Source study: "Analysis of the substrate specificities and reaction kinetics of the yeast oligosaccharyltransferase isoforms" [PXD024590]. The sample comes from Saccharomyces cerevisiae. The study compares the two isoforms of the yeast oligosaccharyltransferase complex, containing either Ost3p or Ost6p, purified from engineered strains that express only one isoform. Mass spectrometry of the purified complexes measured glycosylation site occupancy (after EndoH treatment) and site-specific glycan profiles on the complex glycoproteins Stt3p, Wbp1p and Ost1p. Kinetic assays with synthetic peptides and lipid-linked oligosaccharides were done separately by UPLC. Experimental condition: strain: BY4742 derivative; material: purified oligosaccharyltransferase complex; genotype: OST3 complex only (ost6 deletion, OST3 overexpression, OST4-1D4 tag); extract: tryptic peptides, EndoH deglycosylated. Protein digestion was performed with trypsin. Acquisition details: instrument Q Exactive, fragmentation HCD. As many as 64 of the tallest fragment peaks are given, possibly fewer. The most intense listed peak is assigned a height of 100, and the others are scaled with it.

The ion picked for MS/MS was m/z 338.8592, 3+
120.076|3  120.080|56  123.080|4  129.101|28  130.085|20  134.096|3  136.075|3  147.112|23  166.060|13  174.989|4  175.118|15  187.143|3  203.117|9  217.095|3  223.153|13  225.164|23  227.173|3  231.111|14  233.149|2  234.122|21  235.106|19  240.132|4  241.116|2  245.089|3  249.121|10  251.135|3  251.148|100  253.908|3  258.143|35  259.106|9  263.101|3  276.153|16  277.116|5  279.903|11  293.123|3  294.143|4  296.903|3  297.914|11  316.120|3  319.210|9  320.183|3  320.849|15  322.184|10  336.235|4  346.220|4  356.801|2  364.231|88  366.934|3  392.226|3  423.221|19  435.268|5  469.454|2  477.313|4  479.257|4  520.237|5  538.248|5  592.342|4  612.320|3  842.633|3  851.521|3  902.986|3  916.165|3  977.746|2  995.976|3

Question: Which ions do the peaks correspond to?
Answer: y1 at 147.112, y2 at 276.153, y3 at 423.221, y4 at 538.248, b2 at 251.148, b3 at 364.231, b4 at 477.313, b5 at 592.342, y1-H2O at 129.101, y1-NH3 at 130.085, y2-H2O at 258.143, y4-H2O at 520.237, b3-H2O at 346.220, a2 at 223.153, a3 at 336.235, internal-LL at 227.173, internal-DF-CO at 235.106, internal-FE-CO at 249.121, internal-FE-H2O at 259.106, internal-DF at 263.101, internal-FE at 277.116, internal-HLLD at 479.257, imm. F at 120.080

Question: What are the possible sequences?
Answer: IHLLDFEK
Probability: 99%

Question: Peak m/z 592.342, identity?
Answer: At m/z 592.342 the ion is b5, which denotes the first 5 residues (IHLLD), charge 1+.

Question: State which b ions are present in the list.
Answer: b2, b3, b4 and b5.